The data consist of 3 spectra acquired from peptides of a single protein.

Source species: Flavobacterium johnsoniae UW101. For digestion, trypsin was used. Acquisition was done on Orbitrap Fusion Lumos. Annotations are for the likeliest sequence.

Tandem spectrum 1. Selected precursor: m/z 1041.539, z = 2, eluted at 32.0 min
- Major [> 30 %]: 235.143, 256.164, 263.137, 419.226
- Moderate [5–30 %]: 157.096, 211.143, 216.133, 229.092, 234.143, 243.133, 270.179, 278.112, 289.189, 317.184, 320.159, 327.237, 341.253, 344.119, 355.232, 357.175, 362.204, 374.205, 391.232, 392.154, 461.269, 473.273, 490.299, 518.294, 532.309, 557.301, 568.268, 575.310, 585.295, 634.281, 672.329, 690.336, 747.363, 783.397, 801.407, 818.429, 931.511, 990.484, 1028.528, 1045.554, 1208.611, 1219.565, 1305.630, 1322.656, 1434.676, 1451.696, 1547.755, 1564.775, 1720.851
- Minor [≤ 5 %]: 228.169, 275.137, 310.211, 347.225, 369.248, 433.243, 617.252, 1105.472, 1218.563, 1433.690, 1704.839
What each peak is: 234.143 (y2), 347.225 (y3), 461.269 (y4), 575.310 (y5), 690.336 (y6), 818.429 (y7), 931.511 (y8), 1045.554 (y9), 1208.611 (y10), 1322.656 (y11), 1451.696 (y12), 1564.775 (y13), 1720.851 (y15), 263.137 (b2), 362.204 (b3), 419.226 (b4), 518.294 (b5), 216.133 (y2-H2O), 557.301 (y5-H2O), 672.329 (y6-H2O), 801.407 (y7-NH3), 1028.528 (y9-NH3), 1305.630 (y11-NH3), 1433.690 (y12-H2O), 1434.676 (y12-NH3), 1547.755 (y13-NH3), 235.143 (a2), 391.232 (a4), 490.299 (a5), 157.096 (internal VG), 229.092 (internal NN), 243.133 (internal IE), 256.164 (internal VVG), 270.179 (internal GVI), 278.112 (internal NY), 344.119 (internal DNN), 355.232 (internal VVGV), 357.175 (internal IEN), 369.248 (internal VGVI), 392.154 (internal NYN)
Peptide candidates:
  YVVGVIENYNIKDNNISK	0.99

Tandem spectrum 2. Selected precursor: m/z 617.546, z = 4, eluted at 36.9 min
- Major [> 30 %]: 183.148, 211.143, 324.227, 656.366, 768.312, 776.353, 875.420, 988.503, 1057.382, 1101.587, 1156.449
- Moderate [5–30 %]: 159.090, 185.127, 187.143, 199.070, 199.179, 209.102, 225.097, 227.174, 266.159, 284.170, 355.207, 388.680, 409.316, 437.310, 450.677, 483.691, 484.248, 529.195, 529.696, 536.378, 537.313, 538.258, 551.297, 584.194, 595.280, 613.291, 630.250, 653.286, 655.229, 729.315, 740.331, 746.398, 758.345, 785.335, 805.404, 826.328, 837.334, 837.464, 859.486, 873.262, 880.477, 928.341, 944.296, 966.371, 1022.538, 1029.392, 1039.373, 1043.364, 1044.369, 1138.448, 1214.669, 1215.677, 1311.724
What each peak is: 284.170 (y2), 355.207 (y3), 484.248 (y4), 613.291 (y5), 776.353 (y6), 388.680 (y6++), 875.420 (y7), 988.503 (y8), 1101.587 (y9), 551.297 (y9++), 1214.669 (y10), 1311.724 (y11), 656.366 (y11++), 185.127 (b2), 538.258 (b5), 653.286 (b6), 768.312 (b7), 928.341 (b8), 1057.382 (b9), 529.195 (b9++), 1156.449 (b10), 740.331 (b13++), 266.159 (y2-H2O), 595.280 (y5-H2O), 758.345 (y6-H2O), 1039.373 (b9-H2O), 1138.448 (b10-H2O), 1029.392 (a9), 183.148 (internal PL-CO), 199.179 (internal LL-CO), 209.102 (internal AH), 211.143 (internal PL), 225.097 (internal SH), 227.174 (internal LL), 324.227 (internal PLL), 437.310 (internal PLLL), 536.378 (internal PLLLV), 529.696 (b9++ M+1), 1215.677 (y10 M+1)
Peptide candidates:
  LASHEDDC[Carbamidomethyl]EVPLLLVYEEAHK	0.99

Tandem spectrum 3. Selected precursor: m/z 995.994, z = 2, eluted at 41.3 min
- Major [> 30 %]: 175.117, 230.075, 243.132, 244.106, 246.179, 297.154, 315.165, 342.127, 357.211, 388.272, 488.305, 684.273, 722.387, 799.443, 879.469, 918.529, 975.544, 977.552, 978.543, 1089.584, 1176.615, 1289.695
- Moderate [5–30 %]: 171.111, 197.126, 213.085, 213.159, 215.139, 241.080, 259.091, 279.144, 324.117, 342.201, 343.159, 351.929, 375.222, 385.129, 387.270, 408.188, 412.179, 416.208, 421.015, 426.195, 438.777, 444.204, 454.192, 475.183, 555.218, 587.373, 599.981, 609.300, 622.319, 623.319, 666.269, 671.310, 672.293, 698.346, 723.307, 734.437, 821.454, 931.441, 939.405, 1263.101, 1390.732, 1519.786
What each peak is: 246.179 (y2), 375.222 (y3), 488.305 (y4), 587.373 (y5), 734.437 (y6), 918.529 (y8), 975.544 (y9), 1089.584 (y10), 1176.615 (y11), 1289.695 (y12), 1390.732 (y13), 1519.786 (y14), 230.075 (b3), 343.159 (b4), 357.211 (y3-H2O), 454.192 (b5-H2O), 684.273 (b7-H2O), 315.165 (a4), 342.201 (internal VLE), 416.208 (internal TISN)
Peptide candidates:
  GDGIEETISNGPSFVLEVK	0.99

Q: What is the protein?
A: Helicase HerA central domain-containing protein (Fjoh_3687, A5FDM3).

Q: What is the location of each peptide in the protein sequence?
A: YVVGVIENYNIKDNNISK (47-64), GDGIEETISNGPSFVLEVK (65-83), LASHEDDCEVPLLLVYEEAHK (434-454).

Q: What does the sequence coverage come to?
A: 58 of 594 residues (10%).